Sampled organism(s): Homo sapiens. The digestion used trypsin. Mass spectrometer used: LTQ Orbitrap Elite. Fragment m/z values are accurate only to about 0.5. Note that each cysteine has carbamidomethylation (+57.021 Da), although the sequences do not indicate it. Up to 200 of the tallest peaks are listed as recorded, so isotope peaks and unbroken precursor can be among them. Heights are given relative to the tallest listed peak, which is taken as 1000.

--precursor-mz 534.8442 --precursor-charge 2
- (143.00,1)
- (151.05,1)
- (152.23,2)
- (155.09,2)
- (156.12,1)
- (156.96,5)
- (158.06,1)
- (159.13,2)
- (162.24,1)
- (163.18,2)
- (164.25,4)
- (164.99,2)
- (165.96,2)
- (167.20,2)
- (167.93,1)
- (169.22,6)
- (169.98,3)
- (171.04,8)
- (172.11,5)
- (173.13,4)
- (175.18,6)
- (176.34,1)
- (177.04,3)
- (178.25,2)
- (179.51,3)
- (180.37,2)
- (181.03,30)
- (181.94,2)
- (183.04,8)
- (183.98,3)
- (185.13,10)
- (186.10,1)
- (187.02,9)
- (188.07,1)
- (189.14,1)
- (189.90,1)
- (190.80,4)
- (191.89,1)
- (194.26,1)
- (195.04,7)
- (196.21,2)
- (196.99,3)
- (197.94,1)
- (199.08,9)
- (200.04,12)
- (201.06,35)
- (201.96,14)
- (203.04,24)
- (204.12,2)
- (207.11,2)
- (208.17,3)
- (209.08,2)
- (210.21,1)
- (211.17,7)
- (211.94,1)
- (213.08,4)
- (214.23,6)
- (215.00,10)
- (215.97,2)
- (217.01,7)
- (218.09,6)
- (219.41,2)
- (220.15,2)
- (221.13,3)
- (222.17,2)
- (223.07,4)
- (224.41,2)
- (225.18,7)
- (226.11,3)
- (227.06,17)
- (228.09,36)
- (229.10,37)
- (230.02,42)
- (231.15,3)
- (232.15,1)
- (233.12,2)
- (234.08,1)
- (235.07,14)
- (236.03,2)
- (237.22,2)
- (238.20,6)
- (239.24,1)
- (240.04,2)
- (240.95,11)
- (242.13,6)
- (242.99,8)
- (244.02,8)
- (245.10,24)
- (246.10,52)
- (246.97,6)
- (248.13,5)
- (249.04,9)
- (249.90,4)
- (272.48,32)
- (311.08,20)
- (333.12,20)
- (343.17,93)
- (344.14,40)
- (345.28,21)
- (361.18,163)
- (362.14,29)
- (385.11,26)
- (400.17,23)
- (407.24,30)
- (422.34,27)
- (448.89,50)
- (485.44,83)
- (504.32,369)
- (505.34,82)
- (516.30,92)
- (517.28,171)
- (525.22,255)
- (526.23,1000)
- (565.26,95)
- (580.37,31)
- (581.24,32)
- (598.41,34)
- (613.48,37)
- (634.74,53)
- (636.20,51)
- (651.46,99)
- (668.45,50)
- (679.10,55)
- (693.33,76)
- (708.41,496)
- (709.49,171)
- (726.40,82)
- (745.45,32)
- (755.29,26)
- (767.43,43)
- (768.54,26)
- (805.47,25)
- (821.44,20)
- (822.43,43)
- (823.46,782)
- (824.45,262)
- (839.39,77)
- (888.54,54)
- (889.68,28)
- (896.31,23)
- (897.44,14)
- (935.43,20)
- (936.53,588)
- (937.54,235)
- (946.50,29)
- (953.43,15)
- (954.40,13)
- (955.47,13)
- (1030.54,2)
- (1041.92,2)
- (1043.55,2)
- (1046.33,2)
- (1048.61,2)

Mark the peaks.
526.23	parent-H2O 2+
823.46	y7
936.53	y8
708.41	y6
504.32	y4
824.45	y7 isotope
937.54	y8 isotope
709.49	y6 isotope
361.18	b3
651.46	y5
565.26	b5
343.17	b3-H2O
505.34	y4 isotope
888.54	b8
246.10	b2
229.10	b2-NH3
228.09	b2-H2O
181.03	y1
407.24	y3
362.14	b3 isotope
889.68	b8 isotope
805.47	y7-H2O
400.17	b4-H2O
333.12	a3

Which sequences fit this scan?
- K[+4.0251]LDGFPLLR[+6.0201]	0.99

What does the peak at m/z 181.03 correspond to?
The peak at m/z 181.03 is assigned to y1, which represents the last residue (R), charge 1+.

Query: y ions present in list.
y1, y3, y4, y5, y6, y7 and y8.